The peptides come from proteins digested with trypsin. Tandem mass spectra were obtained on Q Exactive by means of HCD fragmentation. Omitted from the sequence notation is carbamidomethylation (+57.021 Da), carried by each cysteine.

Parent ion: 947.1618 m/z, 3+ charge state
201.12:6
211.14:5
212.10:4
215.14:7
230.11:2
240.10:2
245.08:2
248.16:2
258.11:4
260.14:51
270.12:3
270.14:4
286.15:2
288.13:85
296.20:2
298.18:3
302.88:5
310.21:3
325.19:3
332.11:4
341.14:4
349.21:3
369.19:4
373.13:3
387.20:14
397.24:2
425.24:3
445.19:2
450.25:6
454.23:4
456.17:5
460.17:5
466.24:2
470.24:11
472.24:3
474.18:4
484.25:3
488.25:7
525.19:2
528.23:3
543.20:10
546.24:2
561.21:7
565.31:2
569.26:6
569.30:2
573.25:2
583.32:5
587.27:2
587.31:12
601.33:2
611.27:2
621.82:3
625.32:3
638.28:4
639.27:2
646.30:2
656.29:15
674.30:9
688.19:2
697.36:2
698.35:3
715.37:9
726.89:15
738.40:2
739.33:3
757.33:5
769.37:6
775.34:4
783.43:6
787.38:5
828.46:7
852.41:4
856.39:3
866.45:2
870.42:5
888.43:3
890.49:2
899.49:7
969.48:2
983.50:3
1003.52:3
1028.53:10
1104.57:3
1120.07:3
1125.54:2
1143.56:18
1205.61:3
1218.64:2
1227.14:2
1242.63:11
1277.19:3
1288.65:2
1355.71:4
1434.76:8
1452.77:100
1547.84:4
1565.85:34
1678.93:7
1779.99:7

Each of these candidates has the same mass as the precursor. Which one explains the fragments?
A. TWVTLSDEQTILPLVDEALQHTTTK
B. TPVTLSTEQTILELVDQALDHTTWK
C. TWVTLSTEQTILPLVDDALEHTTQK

(A)

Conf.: 0.99
Fragment matches: 1452.77 y(13), 288.13 b(2), 260.14 a(2), 1565.85 y(14), 1143.56 y(10), 726.89 y(13)(2+), 387.20 b(3), 587.31 y(5), 470.24 b(4)-H2O, 1242.63 y(11), 1028.53 y(9), 715.37 y(6), 1434.76 y(13)-H2O, 828.46 y(7), 899.49 y(8), 1678.93 y(15), 215.14 internal TL, 1779.99 y(16), 488.25 b(4), 201.12 internal VT, 783.43 y(14)(2+), 450.25 y(4), 583.32 b(5)-H2O, 460.17 internal SDEQ, 211.14 internal LP, 474.18 internal DEQT, 332.11 internal SDE, 369.19 b(3)-H2O, 212.10 internal QT-H2O, 1355.71 y(12), 1547.84 y(14)-H2O, 258.11 internal EQ, 1120.07 y(20)(2+), 310.21 internal PLV, 349.21 y(3), 373.13 internal DEQ, 425.24 internal PLVD, 270.12 b(2)-H2O, 621.82 y(11)(2+), 698.35 y(6)-NH3, 472.24 internal EQTI, 625.32 internal PLVDEA, 697.36 y(6)-H2O, 1227.14 y(22)(2+), 230.11 internal QT, 569.30 y(5)-H2O, 890.49 y(16)(2+), 245.08 internal DE, 240.10 internal EQ-H2O, 445.19 internal LSDE, 601.33 b(5), 248.16 y(2), 286.15 internal WV, 1218.64 y(22)-NH3(2+)